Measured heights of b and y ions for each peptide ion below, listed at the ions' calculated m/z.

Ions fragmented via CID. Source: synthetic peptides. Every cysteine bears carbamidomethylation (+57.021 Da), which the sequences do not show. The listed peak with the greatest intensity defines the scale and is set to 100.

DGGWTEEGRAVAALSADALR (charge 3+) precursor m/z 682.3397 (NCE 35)
288.20 5 y2
359.24 5 y3
373.21 2 y7++
416.16 2 b4
444.25 3 y9++
474.27 33 y4
494.71 3 b9++
517.20 2 b5
529.30 2 y11++
530.23 12 b10++
545.30 62 y5
579.76 21 b11++
607.35 4 y12++
615.28 46 b12++
632.34 82 y6
635.86 3 y13++
646.25 3 b6
650.80 100 b13++
700.39 2 y14++
707.34 82 b14++
745.42 27 y7
750.86 84 b15++
764.91 3 y15++
786.38 8 b16++
815.43 15 y16++
816.46 22 y8
843.89 7 b17++
879.41 17 b18++
887.49 23 y9
908.47 2 y17++
935.95 19 b19++
936.98 9 y18++
1059.45 4 b10
1158.52 4 b11
1229.55 3 b12
1300.59 3 b13

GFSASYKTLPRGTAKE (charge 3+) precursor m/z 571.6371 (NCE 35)
205.10 5 b2
276.16 2 y2
292.13 5 b3
363.17 2 b4
371.18 1 b7++
379.71 4 y7++
421.71 1 b8++
436.25 3 y8++
450.20 2 b5
478.25 2 b9++
486.78 7 y9++
505.26 3 y5
550.82 14 y10++
604.82 2 b11++
613.26 2 b6
632.36 11 y11++
633.34 8 b12++
675.87 40 y12++
683.86 2 b13++
711.39 40 y13++
719.38 17 b14++
741.36 2 b7
754.91 58 y14++
758.42 8 y7
783.43 100 b15++
842.40 4 b8
871.50 2 y8
955.49 4 b9
972.55 5 y9

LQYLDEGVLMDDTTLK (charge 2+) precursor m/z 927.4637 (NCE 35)
361.24 9 y3
405.21 27 b3
462.29 9 y4
518.30 14 b4
577.32 23 y5
633.32 23 b5
692.35 64 y6
762.37 23 b6
806.89 27 y14++
819.39 14 b7
823.39 95 y7
918.46 73 b8
936.47 100 y8
1031.54 36 b9
1035.54 18 y9
1092.56 64 y10
1162.58 18 b10
1221.60 27 y11
1277.61 9 b11
1336.63 32 y12
1449.71 18 y13
1612.78 14 y14

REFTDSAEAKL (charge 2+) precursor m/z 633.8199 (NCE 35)
260.20 12 y2
286.15 3 b2
331.23 19 y3
404.19 1 b7++
433.22 2 b3
460.28 3 y4
468.71 7 b8++
504.23 5 b9++
531.31 2 y5
534.27 2 b4
555.77 3 y10++
568.27 8 b10++
618.35 28 y6
649.29 37 b5
733.37 2 y7
736.33 5 b6
807.36 16 b7
834.42 1 y8
936.41 74 b8
981.49 1 y9
1007.44 100 b9
1135.54 5 b10

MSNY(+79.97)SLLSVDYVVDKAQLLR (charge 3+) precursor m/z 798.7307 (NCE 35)
288.20 3 y2
333.12 2 b3
364.74 7 y6++
401.29 2 y3
422.26 1 y7++
471.79 7 y8++
521.32 3 y9++
529.35 6 y4
576.15 9 b4
600.38 13 y5
602.86 19 y10++
660.37 16 y11++
663.18 10 b5
709.90 9 y12++
728.48 12 y6
753.42 100 y13++
776.27 36 b6
809.96 33 y14++
843.50 10 y7
866.50 23 y15++
889.35 9 b7
897.90 4 b15++
910.02 50 y16++
942.57 13 y8
976.38 5 b8
997.45 5 b17++
1031.53 30 y17++
1041.64 5 y9
1053.99 3 b18++
1075.45 5 b9
1088.56 33 y18++
1110.54 3 b19++
1132.07 26 y19++
1190.48 4 b10
1204.70 7 y10
1319.73 5 y11
1353.54 3 b11
1505.83 2 y13

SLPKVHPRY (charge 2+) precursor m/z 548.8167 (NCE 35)
182.08 4 y1
201.12 2 b2
400.23 2 y6++
426.27 1 b4
435.24 9 y3
448.76 100 y7++
458.28 11 b8++
505.30 2 y8++
525.34 7 b5
572.29 14 y4
662.40 4 b6
671.36 13 y5
799.46 2 y6
896.51 7 y7

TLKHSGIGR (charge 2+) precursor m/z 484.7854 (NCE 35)
175.12 4 y1
215.14 5 b2
232.14 2 y2
313.67 21 y6++
343.23 5 b3
345.22 1 y3
369.22 11 b7++
377.72 53 y7++
397.73 1 b8++
402.25 11 y4
434.26 4 y8++
489.28 10 y5
567.32 4 b5
626.34 100 y6
737.43 3 b7
754.43 17 y7
794.45 2 b8